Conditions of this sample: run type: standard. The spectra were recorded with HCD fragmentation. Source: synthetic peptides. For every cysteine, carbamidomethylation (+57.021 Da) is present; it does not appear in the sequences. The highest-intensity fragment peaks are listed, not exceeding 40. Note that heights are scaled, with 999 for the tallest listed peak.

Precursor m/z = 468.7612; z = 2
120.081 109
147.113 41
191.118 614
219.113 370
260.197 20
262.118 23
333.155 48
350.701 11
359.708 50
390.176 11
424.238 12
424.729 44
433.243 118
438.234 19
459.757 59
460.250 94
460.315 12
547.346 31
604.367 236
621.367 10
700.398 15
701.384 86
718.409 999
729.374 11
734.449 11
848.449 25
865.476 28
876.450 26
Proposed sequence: AFNGSSLLK - 0.99
Modified residues: none
Chemical formula: C42H69N11O13
Calculated mass: 935.5076 Da
Precursor mass error: +0.2 ppm
Matched intensity: 98%
Cleavages seen: 7 of 8
Precursor neutral mass: 935.508 Da
Residues the ladder does not order: S6-L7
Fragment annotation:
  147.113 y1
  260.197 y2
  460.315 y4
  547.346 y5
  604.367 y6
  718.409 y7
  359.708 y7++
  865.476 y8
  433.243 y8++
  219.113 b2
  333.155 b3
  390.176 b4
  700.398 y7-H2O
  701.384 y7-NH3
  350.701 y7-H2O++
  848.449 y8-NH3
  424.238 y8-H2O++
  424.729 y8-NH3++
  191.118 a2
  459.757 p-H2O++
  460.250 p-NH3++
  262.118 internal FN
  120.081 imm F